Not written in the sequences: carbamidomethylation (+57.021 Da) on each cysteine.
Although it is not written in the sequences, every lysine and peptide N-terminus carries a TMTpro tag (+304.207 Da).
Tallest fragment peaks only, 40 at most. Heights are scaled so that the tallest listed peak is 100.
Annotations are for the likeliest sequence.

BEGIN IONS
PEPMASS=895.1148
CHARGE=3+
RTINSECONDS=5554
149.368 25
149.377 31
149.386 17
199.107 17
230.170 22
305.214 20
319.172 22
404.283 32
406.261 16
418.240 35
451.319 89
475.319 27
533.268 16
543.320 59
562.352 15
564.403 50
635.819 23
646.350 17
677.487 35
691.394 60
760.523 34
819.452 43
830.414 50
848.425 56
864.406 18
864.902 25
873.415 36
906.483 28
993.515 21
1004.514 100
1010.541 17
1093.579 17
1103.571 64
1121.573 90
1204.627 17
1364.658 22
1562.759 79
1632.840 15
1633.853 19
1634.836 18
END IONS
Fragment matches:
  319.172 y3
  418.240 y4
  533.268 y5
  646.350 y6
  848.425 y7
  1004.514 y9
  1204.627 y11
  1364.658 y12
  1562.759 y14
  404.283 b1
  475.319 b2
  562.352 b3
  691.394 b4
  819.452 b5
  906.483 b6
  993.515 b7
  1121.573 b8
  830.414 y7-H2O
  1093.579 a8
  199.107 internal-PT
  305.214 cleaved tag
Interpretation: VASEQSSQPTCTVGVW[+15.9949]IDVGSR, 90%
Modifications: oxidation on W16
Molecular formula: C107[13C]7H184N30[15N]2O40S
Precursor mass error: -0.7 ppm
Matched intensity: 56%
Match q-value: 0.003
Observed mass: 2682.323 Da

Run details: The sample was sourced from Homo sapiens. Recorded for this sample: strain: GSC456; material: glioblastoma stem cells; health: glioblastoma; fraction: 04. The peptides result from digestion with trypsin. The mass spectrometer used was Orbitrap Fusion Lumos, with HCD as the fragmentation method.